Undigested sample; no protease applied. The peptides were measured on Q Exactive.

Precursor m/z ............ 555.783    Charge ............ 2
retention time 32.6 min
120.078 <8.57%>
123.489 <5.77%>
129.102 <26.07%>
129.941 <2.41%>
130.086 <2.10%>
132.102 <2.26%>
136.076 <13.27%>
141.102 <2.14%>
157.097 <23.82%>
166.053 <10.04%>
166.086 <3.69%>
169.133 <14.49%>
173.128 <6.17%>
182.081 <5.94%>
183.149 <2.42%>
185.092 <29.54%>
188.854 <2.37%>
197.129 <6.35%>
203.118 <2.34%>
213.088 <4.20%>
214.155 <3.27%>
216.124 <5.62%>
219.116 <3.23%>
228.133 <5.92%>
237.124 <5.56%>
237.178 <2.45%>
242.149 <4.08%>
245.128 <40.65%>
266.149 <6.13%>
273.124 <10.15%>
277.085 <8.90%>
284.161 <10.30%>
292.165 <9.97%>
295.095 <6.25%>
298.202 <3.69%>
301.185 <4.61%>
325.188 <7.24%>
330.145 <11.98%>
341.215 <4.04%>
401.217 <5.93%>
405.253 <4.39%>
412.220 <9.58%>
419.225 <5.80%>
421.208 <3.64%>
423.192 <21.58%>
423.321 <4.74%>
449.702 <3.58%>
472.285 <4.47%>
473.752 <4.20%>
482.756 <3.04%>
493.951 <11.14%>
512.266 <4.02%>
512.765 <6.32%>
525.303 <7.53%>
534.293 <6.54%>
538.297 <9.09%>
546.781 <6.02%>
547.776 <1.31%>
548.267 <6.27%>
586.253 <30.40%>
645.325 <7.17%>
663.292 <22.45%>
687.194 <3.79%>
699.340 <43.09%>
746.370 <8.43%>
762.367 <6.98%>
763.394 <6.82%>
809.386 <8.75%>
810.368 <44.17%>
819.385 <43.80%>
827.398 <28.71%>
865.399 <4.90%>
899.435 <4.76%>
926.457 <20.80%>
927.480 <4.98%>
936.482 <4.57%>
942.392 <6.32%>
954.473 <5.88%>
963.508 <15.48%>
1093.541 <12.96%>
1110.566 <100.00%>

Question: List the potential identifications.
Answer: SPVQLYKEM(+15.99) (prob. 99%)

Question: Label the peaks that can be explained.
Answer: y6-NH3 = 810.368; y5 = 699.340; y4 = 586.253; b2 = 185.092; y6 = 827.398; a2 = 157.097; y3 = 423.192; y7 = 926.457; Y immonium = 136.076; b3 = 284.161; y1 = 166.053; b4 = 412.220; y2-H2O = 277.085; y6-H2O = 809.386; b5 = 525.303; int. PVQ = 325.188; y6-CH4SO = 763.394; int. LYKE = 534.293; y2 = 295.095; b3-H2O = 266.149; prec-H2O++ = 546.781; int. LYK = 405.253; y8++ = 512.266; int. YKE = 421.208

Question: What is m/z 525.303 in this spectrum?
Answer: The ion at m/z 525.303 is b5, corresponding to the first 5 residues (SPVQL), charge 1+.